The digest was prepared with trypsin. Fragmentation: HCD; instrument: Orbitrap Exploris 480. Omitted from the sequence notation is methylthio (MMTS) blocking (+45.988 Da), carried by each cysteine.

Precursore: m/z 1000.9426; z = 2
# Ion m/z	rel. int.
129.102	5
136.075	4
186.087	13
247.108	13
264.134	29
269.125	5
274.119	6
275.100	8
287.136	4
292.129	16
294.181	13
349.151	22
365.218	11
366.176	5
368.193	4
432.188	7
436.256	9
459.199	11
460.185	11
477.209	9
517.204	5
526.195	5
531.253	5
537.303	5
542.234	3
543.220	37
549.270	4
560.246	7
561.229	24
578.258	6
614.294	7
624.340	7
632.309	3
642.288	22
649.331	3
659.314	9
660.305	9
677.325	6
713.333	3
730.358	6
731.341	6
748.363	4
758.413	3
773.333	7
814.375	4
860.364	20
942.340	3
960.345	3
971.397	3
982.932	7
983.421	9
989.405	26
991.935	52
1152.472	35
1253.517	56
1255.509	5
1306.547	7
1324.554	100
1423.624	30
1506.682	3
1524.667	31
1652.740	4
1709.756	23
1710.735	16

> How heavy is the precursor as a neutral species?
First m/z − 1.00728, then × 2: 1999.871 Da.

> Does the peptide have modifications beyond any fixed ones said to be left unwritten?
No modification to report.

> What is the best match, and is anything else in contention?
QYGQTVATYESCSTAAFK
Estimated confidence: 99%

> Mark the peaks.
294.181 -> y2+ | 365.218 -> y3+ | 436.256 -> y4+ | 537.303 -> y5+ | 624.340 -> y6+ | 773.333 -> y7+ | 860.364 -> y8+ | 989.405 -> y9+ | 1152.472 -> y10+ | 1253.517 -> y11+ | 1324.554 -> y12+ | 1423.624 -> y13+ | 1524.667 -> y14+ | 1652.740 -> y15+ | 1709.756 -> y16+ | 292.129 -> b2+ | 349.151 -> b3+ | 477.209 -> b4+ | 578.258 -> b5+ | 677.325 -> b6+ | 748.363 -> b7+ | 129.102 -> y1-H2O+ | 971.397 -> y9-H2O+ | 1306.547 -> y12-H2O+ | 274.119 -> b2-H2O+ | 275.100 -> b2-NH3+ | 459.199 -> b4-H2O+ | 460.185 -> b4-NH3+ | 560.246 -> b5-H2O+ | 561.229 -> b5-NH3+ | 659.314 -> b6-H2O+ | 660.305 -> b6-NH3+ | 730.358 -> b7-H2O+ | 731.341 -> b7-NH3+ | 264.134 -> a2+ | 649.331 -> a6+ | 991.935 -> precursor-H2O++ | 186.087 -> internal GQ | 269.125 -> internal GQT-H2O | 287.136 -> internal GQT | 136.075 -> immonium Y